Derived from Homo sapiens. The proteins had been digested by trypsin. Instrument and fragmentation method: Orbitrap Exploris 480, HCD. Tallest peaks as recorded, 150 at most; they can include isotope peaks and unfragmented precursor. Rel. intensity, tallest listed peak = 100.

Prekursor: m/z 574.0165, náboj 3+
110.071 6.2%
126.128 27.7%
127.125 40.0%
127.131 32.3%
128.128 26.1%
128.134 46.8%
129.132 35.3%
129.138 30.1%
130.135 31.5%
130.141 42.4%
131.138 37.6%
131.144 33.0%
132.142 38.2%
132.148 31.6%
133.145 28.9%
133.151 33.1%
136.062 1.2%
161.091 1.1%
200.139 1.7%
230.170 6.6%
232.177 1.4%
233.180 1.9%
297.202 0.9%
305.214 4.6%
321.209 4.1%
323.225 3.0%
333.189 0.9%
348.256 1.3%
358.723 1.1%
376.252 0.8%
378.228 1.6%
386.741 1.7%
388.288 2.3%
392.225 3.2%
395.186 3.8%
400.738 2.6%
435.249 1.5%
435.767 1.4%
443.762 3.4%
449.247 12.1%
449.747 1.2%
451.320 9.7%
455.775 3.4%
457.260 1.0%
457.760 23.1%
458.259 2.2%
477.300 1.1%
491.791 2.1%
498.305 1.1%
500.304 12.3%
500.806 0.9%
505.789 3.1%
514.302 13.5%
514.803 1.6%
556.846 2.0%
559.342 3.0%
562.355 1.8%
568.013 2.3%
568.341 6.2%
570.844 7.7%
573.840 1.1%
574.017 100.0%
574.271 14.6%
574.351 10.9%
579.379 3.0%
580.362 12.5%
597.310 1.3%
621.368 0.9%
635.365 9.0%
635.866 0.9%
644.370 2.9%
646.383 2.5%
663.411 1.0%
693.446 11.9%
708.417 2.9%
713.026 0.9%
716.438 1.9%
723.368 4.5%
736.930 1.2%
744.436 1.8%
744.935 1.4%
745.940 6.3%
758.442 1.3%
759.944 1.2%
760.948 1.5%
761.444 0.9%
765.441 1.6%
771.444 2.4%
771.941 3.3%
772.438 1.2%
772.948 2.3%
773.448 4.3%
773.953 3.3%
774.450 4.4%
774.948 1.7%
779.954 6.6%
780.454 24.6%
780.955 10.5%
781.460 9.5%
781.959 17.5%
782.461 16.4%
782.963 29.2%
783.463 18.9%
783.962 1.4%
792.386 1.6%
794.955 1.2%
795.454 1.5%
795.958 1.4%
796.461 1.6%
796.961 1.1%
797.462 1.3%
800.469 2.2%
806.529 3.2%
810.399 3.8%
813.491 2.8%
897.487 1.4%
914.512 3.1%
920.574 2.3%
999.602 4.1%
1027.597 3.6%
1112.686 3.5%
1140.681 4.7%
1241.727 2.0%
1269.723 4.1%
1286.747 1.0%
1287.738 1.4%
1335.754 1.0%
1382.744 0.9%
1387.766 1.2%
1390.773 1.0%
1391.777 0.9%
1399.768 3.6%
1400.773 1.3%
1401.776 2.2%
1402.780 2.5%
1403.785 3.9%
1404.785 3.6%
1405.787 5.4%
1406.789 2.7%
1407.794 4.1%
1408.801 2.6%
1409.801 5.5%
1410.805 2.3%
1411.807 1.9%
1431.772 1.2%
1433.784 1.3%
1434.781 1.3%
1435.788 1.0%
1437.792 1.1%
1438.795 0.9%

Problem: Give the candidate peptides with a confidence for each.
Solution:
1) (tmtpro)-RTTHNIIEK(tmtpro) | 0.99

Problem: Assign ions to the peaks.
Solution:
| m/z | ion |
|---|---|
| 110.071 | immonium H |
| 126.128 | tag reporter |
| 127.125 | tag reporter |
| 127.131 | tag reporter |
| 128.128 | tag reporter |
| 128.134 | tag reporter |
| 129.132 | tag reporter |
| 129.138 | tag reporter |
| 130.135 | tag reporter |
| 130.141 | tag reporter |
| 131.138 | tag reporter |
| 131.144 | tag reporter |
| 132.142 | tag reporter |
| 132.148 | tag reporter |
| 133.145 | tag reporter |
| 133.151 | tag reporter |
| 305.214 | tag ion |
| 392.225 | b4-NH3^2 |
| 400.738 | b4^2 |
| 449.247 | b5-NH3^2 |
| 449.747 | b5-NH3^2 iso1 |
| 451.320 | y1 |
| 457.760 | b5^2 |
| 458.259 | b5^2 iso1 |
| 505.789 | b6-NH3^2 |
| 514.302 | b6^2 |
| 514.803 | b6^2 iso1 |
| 562.355 | y2-H2O |
| 568.013 | p-H2O^3 |
| 568.341 | p-NH3^3 |
| 570.844 | b7^2 |
| 574.017 | p^3 |
| 574.351 | p^3 iso1 |
| 580.362 | y2 |
| 621.368 | y8-H2O^2 |
| 635.365 | b8^2 |
| 635.866 | b8^2 iso1 |
| 646.383 | b3-NH3 |
| 663.411 | b3 |
| 693.446 | y3 |
| 800.469 | b4 |
| 806.529 | y4 |
| 897.487 | b5-NH3 |
| 914.512 | b5 |
| 920.574 | y5 |
| 999.602 | a6 |
| 1027.597 | b6 |
| 1112.686 | a7 |
| 1140.681 | b7 |
| 1241.727 | y8-H2O |
| 1269.723 | b8 |

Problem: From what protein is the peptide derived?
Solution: Sterol regulatory element-binding protein 2 (SREBF2, Q12772), residues 332 to 340.

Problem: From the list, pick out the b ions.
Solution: b3, b4, b5, b6, b7 and b8.

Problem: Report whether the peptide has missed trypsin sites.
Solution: 1: after R1.

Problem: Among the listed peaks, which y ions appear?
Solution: y1, y2, y3, y4 and y5.